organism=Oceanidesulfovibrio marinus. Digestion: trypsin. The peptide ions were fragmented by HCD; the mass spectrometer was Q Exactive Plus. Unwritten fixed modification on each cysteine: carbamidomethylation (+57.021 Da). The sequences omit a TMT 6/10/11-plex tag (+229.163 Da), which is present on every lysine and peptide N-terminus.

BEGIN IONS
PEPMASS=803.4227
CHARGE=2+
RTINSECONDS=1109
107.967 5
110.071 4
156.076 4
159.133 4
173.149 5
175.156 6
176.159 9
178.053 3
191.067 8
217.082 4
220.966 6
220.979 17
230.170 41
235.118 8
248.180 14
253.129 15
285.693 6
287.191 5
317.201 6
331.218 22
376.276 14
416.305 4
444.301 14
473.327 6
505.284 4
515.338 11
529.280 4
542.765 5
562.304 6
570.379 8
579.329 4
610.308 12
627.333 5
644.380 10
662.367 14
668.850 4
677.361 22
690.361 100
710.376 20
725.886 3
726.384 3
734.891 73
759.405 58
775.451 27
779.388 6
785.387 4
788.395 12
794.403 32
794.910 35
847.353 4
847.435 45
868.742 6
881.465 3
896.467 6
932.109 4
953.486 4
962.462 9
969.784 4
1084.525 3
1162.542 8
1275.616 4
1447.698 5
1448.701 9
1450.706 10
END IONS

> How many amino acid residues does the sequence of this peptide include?
Peptide length = 12 residues.

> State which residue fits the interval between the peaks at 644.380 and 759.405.
gap=115.025; residue=aspartate (D); residue mass=115.027

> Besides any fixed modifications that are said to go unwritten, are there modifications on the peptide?
No modifications to list.

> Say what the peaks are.
156.076 -> y1, 253.129 -> y2, 710.376 -> y6, 847.435 -> y7, 962.462 -> y8, 1162.542 -> y10, 1275.616 -> y11, 331.218 -> b1, 444.301 -> b2, 515.338 -> b3, 644.380 -> b4, 759.405 -> b5, 896.467 -> b6, 953.486 -> b7, 1084.525 -> b8, 542.765 -> b8++, 677.361 -> b10++, 725.886 -> b11++, 235.118 -> y2-H2O, 505.284 -> y4-NH3, 668.850 -> b10-NH3++, 416.305 -> a2, 794.910 -> p-NH3++, 110.071 -> Imm-H, 230.170 -> cleaved tag, 726.384 -> b11++ iso1

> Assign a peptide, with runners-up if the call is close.
TLAEDHGMLRPH (99%)